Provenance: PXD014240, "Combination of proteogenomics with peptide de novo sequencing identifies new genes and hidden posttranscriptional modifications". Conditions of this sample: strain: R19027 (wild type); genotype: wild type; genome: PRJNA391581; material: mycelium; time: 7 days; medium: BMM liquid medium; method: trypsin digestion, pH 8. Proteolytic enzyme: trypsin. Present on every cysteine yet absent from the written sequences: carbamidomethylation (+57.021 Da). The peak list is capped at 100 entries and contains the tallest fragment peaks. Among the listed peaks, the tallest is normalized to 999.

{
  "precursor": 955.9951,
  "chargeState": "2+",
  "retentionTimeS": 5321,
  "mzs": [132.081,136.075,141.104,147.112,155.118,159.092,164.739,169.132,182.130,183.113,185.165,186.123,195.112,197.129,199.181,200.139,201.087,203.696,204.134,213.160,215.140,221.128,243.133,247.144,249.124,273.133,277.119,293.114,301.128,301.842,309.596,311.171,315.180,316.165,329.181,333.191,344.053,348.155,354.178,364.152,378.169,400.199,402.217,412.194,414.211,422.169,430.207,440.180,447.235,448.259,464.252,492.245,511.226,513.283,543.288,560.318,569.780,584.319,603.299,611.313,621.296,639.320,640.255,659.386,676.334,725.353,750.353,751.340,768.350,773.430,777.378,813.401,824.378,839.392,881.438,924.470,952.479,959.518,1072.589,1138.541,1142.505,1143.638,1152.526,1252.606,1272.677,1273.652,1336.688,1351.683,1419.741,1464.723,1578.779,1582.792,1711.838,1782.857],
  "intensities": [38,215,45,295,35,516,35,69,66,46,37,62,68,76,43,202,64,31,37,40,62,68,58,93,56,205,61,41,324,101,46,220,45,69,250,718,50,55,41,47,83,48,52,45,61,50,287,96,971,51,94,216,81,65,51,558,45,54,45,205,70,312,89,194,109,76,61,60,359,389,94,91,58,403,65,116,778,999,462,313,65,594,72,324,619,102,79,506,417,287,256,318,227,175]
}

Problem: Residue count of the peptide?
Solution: It contains 15 residues.

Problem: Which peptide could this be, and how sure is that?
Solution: KAEYFEAIWNVINWK (very strong)

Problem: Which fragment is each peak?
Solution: imm. Y = 136.075; y1 = 147.112; imm. W = 159.092; b2-H2O = 182.130; b2-NH3 = 183.113; VI-CO internal = 185.165; b2 = 200.139; AE internal = 201.087; VI internal = 213.160; FE-CO internal = 249.124; WN-CO internal = 273.133; FE internal = 277.119; EY internal = 293.114; WN internal = 301.128; b3-H2O = 311.171; y2-H2O = 315.180; y2-NH3 = 316.165; b3 = 329.181; y2 = 333.191; FEA internal = 348.155; AEY internal = 364.152; WNV internal = 400.199; IWN internal = 414.211; EYF-H2O internal = 422.169; y3-NH3 = 430.207; EYF internal = 440.180; y3 = 447.235; a4 = 464.252; b4 = 492.245; IWNV internal = 513.283; y4-NH3 = 543.288; y4 = 560.318; b9 2+ = 569.780; b5-H2O = 621.296; b5 = 639.320; y5 = 659.386; b11 2+ = 676.334; b6-H2O = 750.353; b6-NH3 = 751.340; b6 = 768.350; y6 = 773.430; b7 = 839.392; b8 = 952.479; y7 = 959.518; y8 = 1072.589; b9 = 1138.541; y9 = 1143.638; b10 = 1252.606; y10 = 1272.677; b11 = 1351.683; y11 = 1419.741; b12 = 1464.723; b13 = 1578.779; y12 = 1582.792; y13 = 1711.838; y14 = 1782.857

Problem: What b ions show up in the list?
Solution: b2, b3, b4, b5, b6, b7, b8, b9, b10, b11, b12 and b13.

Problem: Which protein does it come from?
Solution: Superoxide dismutase (SMACR_05700, A0A8S8ZSY2), residues 207 to 221.